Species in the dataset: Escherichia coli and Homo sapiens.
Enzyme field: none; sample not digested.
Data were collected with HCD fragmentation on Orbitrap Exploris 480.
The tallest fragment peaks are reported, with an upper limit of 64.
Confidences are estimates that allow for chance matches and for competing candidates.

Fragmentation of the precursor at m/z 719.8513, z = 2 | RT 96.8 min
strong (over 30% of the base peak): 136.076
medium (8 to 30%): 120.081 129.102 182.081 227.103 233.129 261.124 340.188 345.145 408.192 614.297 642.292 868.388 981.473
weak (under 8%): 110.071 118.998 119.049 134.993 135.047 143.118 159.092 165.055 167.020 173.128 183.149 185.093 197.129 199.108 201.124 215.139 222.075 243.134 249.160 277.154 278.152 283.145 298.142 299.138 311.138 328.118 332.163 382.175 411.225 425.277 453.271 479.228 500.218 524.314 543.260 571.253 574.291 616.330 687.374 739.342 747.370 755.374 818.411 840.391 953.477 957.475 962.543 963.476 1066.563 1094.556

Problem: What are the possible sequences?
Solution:
1. PYFYAPELLYY | 99%

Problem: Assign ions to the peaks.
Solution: immonium F (120.081) | immonium Y (136.076) | y1 (182.081) | int(PE-CO) (199.108) | int(EL-CO) (215.139) | int(PE) (227.103) | a2 (233.129) | int(EL) (243.134) | int(LY-CO) (249.160) | b2 (261.124) | int(LY) (277.154) | int(YF-CO) (283.145) | int(APE) (298.142) | int(YF) (311.138) | int(YAP) (332.163) | int(PEL) (340.188) | y2 (345.145) | int(FYA) (382.175) | b3 (408.192) | int(APEL) (411.225) | int(PELL) (453.271) | int(FYAP) (479.228) | a4 (543.260) | b4 (571.253) | a5 (614.297) | int(PELLY) (616.330) | b5 (642.292) | b6 (739.342) | a7 (840.391) | b7 (868.388) | a8 (953.477) | b8 (981.473) | a9 (1066.563) | b9 (1094.556)